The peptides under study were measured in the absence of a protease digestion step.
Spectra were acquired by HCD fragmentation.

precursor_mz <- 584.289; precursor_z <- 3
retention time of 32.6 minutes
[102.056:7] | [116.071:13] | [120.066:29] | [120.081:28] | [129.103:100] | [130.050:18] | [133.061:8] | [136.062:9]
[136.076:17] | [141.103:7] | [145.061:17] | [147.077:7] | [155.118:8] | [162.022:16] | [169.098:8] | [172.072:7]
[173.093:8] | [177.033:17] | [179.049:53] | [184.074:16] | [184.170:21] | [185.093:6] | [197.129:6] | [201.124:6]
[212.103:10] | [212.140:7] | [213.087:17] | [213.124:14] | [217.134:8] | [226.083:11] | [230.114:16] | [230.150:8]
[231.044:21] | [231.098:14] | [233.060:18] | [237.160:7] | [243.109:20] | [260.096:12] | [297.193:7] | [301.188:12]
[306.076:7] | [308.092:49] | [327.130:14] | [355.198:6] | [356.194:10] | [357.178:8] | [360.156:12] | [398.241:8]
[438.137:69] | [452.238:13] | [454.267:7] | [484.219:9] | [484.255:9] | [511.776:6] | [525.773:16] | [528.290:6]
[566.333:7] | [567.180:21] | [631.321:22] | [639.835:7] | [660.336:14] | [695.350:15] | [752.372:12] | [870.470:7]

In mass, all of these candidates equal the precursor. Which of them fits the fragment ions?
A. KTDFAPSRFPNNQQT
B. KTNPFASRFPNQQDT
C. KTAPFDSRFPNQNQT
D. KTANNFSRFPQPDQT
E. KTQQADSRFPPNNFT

Choose C, KTAPFDSRFPNQNQT.

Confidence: almost certain
What each peak is:
120.066 → y1
230.150 → b2
301.188 → b3
398.241 → b4
660.336 → b6
452.238 → b8^2
525.773 → b9^2
631.321 → b11^2
695.350 → b12^2
752.372 → b13^2
102.056 → y1-H2O
230.114 → y2-H2O
231.098 → y2-NH3
212.140 → b2-H2O
213.124 → b2-NH3
360.156 → int. PFD
120.081 → imm(F)